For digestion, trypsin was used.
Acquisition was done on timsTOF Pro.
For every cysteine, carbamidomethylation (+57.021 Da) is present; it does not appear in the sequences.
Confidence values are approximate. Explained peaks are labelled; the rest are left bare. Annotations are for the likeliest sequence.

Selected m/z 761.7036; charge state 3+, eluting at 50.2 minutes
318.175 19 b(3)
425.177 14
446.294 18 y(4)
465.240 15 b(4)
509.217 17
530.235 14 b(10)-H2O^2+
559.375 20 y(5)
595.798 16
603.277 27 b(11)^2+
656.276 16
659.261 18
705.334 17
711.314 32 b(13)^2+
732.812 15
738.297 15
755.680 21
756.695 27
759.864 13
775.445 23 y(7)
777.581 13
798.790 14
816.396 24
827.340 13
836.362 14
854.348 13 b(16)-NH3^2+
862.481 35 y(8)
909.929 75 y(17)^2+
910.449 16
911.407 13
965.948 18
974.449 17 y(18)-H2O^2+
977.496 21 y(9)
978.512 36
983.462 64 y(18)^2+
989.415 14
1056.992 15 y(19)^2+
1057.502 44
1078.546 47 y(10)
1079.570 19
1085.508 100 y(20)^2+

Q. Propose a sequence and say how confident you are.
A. IGFFSTDHATQTDSSEILSVK
Match confidence: very strong

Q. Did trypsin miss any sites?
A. None present.

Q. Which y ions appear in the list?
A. y4, y5, y7, y8, y9, y10, y17, y18, y19 and y20.

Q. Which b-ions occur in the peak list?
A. b3, b4, b11 and b13.